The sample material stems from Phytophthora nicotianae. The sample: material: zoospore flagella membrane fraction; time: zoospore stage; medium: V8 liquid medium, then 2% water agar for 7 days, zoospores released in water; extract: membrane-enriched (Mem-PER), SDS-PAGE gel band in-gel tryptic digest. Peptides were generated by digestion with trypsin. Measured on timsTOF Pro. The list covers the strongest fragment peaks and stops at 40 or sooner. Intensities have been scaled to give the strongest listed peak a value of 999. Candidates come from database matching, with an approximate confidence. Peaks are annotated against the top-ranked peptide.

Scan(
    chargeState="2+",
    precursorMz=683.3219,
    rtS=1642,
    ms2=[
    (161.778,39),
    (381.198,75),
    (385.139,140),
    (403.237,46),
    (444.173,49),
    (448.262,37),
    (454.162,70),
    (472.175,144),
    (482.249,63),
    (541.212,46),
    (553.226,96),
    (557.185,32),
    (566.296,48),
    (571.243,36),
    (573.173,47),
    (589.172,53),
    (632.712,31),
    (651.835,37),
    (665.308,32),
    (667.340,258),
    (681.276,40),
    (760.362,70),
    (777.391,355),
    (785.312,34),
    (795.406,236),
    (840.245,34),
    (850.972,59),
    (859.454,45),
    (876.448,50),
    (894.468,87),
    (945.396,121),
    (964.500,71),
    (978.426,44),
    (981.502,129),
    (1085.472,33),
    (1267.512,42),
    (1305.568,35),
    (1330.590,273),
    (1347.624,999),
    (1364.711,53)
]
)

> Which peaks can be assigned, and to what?
b4 (385.139); y3 (403.237); a5 (444.173); b5-H2O (454.162); b5 (472.175); y8-H2O^2 (482.249); b6-H2O (553.226); y4 (566.296); b6 (571.243); y5 (667.340); b7-H2O (681.276); y6-H2O (777.391); y6 (795.406); y7-H2O (876.448); y7 (894.468); b9-H2O (945.396); y8-NH3 (964.500); y8 (981.502)

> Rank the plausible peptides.
[-17.0265]-QSGESVQTYLDR
Assignment confidence: very high, 99%

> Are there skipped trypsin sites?
None.

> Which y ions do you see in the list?
y3, y4, y5, y6, y7 and y8.